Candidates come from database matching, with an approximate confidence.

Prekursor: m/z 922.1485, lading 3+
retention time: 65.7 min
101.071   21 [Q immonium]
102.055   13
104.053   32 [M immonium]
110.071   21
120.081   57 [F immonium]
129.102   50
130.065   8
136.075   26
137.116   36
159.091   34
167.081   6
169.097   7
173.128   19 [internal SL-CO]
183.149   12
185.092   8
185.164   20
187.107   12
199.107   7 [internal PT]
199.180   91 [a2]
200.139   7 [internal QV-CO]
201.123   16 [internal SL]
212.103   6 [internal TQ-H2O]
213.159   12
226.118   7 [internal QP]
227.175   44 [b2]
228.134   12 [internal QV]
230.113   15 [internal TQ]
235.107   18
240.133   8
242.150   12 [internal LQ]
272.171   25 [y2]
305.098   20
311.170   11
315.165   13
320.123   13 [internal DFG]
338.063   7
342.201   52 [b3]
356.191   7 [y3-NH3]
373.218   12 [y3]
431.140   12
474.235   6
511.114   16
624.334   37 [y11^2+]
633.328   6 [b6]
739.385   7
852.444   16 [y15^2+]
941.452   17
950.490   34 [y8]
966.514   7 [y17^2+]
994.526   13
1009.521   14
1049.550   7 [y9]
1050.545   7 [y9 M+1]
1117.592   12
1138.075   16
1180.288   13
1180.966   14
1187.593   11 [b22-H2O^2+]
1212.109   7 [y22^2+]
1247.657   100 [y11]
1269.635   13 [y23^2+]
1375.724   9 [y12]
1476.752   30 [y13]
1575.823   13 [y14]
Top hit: LLDFGSLSN(deam)LQVTQPTVGMNFKTPR (highly likely); LLDFGSLSNLQ(deam)VTQPTVGMNFKTPR (less likely)
The doubt is over which residue is modified.
Mods: deamidation on N9
Calculated monoisotopic mass: 2763.4266 Da
Precursor error: -1.0 ppm
Matched intensity: 61%
Backbone bonds with an ion: 13 of 24
Species: Homo sapiens
Neutral mass: 2763.424 Da
Order taken from the database: F4-S6, L7-S8, N9-L10, P15-T16, G18-K22, P24-R25

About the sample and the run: Sample organism: Homo sapiens. Sample conditions: material: cell lysate; method: SILAC, Q Exactive; silac pair: MCF-10A vs MCF-7. Protein cleavage by trypsin. Fragmented using HCD.